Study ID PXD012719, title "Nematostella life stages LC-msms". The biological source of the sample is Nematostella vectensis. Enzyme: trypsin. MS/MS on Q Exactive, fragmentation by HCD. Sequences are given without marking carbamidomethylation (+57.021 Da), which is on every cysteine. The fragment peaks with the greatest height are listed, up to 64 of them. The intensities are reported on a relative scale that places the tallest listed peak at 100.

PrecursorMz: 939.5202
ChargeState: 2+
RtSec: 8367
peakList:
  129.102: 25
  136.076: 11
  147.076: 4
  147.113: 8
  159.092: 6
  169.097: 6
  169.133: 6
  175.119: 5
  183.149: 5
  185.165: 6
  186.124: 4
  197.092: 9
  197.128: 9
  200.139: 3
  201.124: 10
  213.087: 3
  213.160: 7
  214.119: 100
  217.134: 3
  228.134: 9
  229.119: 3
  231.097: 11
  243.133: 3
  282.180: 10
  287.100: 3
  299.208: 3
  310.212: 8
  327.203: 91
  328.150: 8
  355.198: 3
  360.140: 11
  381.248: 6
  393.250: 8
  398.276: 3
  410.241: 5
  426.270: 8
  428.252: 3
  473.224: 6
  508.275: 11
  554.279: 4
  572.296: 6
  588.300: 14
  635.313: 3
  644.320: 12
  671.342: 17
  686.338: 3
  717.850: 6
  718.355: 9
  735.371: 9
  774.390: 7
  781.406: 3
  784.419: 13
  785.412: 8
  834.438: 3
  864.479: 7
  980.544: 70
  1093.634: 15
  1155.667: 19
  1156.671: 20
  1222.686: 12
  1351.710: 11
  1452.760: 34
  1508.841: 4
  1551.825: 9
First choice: VNLVTEEIPVIYDFVK
Reliability: 0.99
PTMs: none | Monoisotopic mass: 1877.0186 Da | Precursor error: +3.8 ppm | Bond coverage: 12 of 15 | Order taken from the database: V1-N2, P9-V10, F14-V15
Fragment matches:
b2+	214.119
b3+	327.203
y8+	980.544
y12+	1452.760
y1-H2O+	129.102
y5+	671.342
y9+	1093.634
internal PVIYD	588.300
y6+	784.419
y10+	1222.686
y4+	508.275
internal TEE	360.140
y11+	1351.710
immonium Y	136.076
internal TE	231.097
internal VT	201.124
internal NL	228.134
y13+	1551.825
internal PV	197.128
internal PVIYDF	735.371
b2-NH3+	197.092
y1+	147.113
y3+	393.250
b4+	426.270
internal IPV	310.212
b7+	785.412
internal LV	213.160
internal PV-CO	169.133
internal LV-CO	185.165
internal TEEI	473.224
a2+	186.124
internal EI	243.133
internal NL-CO	200.139
a3+	299.208
a4+	398.276
internal TE-H2O	213.087
internal NLVT	428.252